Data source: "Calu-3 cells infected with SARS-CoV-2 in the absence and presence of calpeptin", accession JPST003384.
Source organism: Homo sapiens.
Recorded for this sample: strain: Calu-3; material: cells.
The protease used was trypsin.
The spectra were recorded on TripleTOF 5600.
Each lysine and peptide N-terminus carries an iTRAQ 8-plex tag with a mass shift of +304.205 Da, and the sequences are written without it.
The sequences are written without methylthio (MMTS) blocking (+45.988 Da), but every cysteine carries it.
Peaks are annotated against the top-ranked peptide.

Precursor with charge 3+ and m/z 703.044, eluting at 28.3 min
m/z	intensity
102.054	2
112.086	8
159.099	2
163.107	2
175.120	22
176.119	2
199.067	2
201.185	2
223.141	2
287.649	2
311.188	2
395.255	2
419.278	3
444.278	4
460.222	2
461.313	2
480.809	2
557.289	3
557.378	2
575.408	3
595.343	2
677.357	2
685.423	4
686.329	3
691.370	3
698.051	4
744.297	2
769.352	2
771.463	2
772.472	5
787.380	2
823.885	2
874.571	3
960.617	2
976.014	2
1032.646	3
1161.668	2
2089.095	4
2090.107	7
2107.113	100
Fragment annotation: 175.120 is y1+, 461.313 is b1+, 395.255 is b4++, 595.343 is b8++, 557.289 is y4-NH3+, 686.329 is y5-NH3+, 787.380 is y6-NH3+, 557.378 is b2-NH3+, 685.423 is b3-NH3+, 771.463 is b4-H2O+, 772.472 is b4-NH3+, 2107.113 is precursor+, 102.054 is imm. E, 112.086 is imm. R-NH3
Peptide: RLQSIGTENTEENRR
Chance of being right: 0.90
Mods: only the fixed ones | Share of listed intensity explained: 70% | Cleavages seen: 4 of 14 | Protein's organism: Homo sapiens | Stretches of unproven order: L2-S4, I5-E8, N9-R14